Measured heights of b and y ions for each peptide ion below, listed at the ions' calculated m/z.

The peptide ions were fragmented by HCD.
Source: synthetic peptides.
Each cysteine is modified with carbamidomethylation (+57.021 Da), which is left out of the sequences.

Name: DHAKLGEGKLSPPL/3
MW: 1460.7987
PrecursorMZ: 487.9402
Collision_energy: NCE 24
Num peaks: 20
132.102 11 y1
229.155 100 y2
253.093 64 b2
283.158 3 b5++
311.669 2 b6++
324.130 10 b3
326.207 89 y3
376.190 8 b7++
413.239 7 y4
452.225 5 b4
468.749 7 b9++
525.291 14 b10++
565.309 6 b5
568.807 90 b11++
605.364 72 y12++
617.333 79 b12++
622.331 6 b6
665.859 5 b13++
711.440 10 y7
897.504 5 y9

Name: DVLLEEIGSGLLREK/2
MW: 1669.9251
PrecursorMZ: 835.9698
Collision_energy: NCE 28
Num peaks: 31
147.113 7 y1
215.103 41 b2
276.155 6 y2
328.187 90 b3
432.257 13 y3
441.271 31 b4
486.795 1 y9++
545.341 10 y4
551.317 4 y10++
570.313 23 b5
615.838 14 y11++
658.425 4 y5
672.380 44 y12++
698.396 1 b13++
699.356 39 b6
715.446 17 y6
728.922 59 y13++
778.456 20 y14++
802.478 23 y7
812.440 11 b7
859.500 100 y8
869.461 6 b8
956.494 2 b9
972.584 36 y9
1013.515 1 b10
1101.626 30 y10
1126.599 2 b11
1230.669 33 y11
1343.753 12 y12
1395.784 2 b13
1456.837 2 y13

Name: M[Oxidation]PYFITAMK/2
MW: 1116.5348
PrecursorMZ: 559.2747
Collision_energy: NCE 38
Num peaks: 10
147.113 100 y1
245.095 17 b2
278.153 57 y2
349.190 34 y3
450.238 63 y4
555.227 10 b4
563.322 41 y5
710.391 56 y6
873.454 27 y7
970.507 7 y8

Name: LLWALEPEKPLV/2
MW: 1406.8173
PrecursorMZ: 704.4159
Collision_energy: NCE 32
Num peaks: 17
118.086 5 y1
227.175 27 b2
231.170 5 y2
328.223 39 y3
341.710 4 y6++
413.255 32 b3
456.318 23 y4
484.292 40 b4
585.361 6 y5
591.332 4 y10++
682.413 100 y6
726.419 9 b6
811.456 26 y7
924.540 30 y8
952.514 2 b8
995.577 32 y9
1181.656 14 y10

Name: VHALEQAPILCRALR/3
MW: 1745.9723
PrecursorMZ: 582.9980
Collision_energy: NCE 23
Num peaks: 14
175.119 1 y1
237.135 38 b2
308.172 10 b3
421.256 3 b4
499.800 1 y8++
535.319 3 y9++
599.348 7 y10++
663.869 13 y11++
678.357 1 b6
720.411 23 y12++
749.394 1 b7
755.930 100 y13++
786.938 1 b14++
824.459 1 y14++

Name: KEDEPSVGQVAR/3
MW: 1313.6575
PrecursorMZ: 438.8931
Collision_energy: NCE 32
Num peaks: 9
175.119 33 y1
246.156 12 y2
345.224 28 y3
473.283 15 y4
502.214 30 b4
530.305 100 y5
535.262 6 b10++
629.373 17 y6
686.299 34 b6

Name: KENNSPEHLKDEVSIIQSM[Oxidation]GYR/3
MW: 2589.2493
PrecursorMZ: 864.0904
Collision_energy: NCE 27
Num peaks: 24
175.119 8 y1
258.145 10 b2
468.712 8 b8++
573.263 9 b5
589.302 28 b10++
646.815 13 b11++
711.336 16 b12++
757.330 25 y6
760.871 55 b13++
771.385 33 y13++
804.387 23 b14++
827.927 12 y14++
860.929 40 b15++
870.414 22 y7
917.471 31 b16++
936.417 9 b8
981.500 19 b17++
1009.504 15 y17++
1049.501 12 b9
1070.530 35 y9
1098.534 100 b19++
1169.598 12 y10
1298.641 9 y11
1413.668 10 y12